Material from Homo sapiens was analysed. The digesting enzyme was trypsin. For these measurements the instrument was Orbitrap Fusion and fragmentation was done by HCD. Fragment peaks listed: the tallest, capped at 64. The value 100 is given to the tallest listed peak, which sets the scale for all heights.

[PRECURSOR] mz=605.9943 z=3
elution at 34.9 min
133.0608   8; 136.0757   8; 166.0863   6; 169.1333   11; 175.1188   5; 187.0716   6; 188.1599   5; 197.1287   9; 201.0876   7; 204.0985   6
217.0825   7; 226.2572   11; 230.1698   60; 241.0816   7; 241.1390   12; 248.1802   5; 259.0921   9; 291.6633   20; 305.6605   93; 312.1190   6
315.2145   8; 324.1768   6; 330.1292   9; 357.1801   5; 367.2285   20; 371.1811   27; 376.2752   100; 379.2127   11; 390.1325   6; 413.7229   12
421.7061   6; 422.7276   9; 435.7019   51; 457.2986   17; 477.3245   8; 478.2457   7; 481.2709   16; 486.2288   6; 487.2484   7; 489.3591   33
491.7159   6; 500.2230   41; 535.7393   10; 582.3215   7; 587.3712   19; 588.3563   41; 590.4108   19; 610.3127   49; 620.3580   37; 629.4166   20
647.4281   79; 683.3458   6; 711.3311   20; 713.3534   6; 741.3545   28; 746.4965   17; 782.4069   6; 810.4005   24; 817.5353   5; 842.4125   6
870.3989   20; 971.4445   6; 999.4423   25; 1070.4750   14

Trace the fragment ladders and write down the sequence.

The precursor ion at m/z 605.9943 carries charge 3+, so its neutral mass is 1814.961 Da.

y series | from C-terminus | start H2O + H+ (19.018):
y1 376.2752: +357.2574 = K(+229.16)
y2 489.3591: +113.0839 = L/I
y3 590.4108: +101.0517 = T
y4 647.4281: +57.0173 = G
y5 746.4965: +99.0684 = V
y6 817.5353: +71.0388 = A
MH+ minus the last y ion: 998.43 = residues left unassigned

b series, read from the N-terminus, beginning at a proton (1.007):
b1 367.2285: +366.2212 = H with the terminal +229.16
b2 481.2709: +114.0424 = N
b3 610.3127: +129.0418 = E
b4 741.3545: +131.0418 = M
b5 870.3989: +129.0444 = E
b6 999.4423: +129.0434 = E
b7 1070.4750: +71.0327 = A

matched_peptide = (tmt)-HNEMEEAVGTIK(tmt); calculated_mass = 1814.960 Da. Note that the steps do not separate L from I.

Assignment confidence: 99%
Explained peaks:
376.28	y1
305.66	b3++
647.43	y4
230.17	intact tag
435.70	b5++
610.31	b3
500.22	b6++
489.36	y2
741.35	b4
371.18	b4++
999.44	b6
629.42	y4-H2O
870.40	b5
367.23	b1
590.41	y3
746.50	y5
481.27	b2
1070.48	b7
241.14	b2++
535.74	b7++
259.09	internal EE
330.13	internal EEA
315.21	y4-H2O++
582.32	a3
241.08	internal EE-H2O
201.09	internal EA
971.44	a6
312.12	internal EEA-H2O
390.13	internal EME
817.54	y6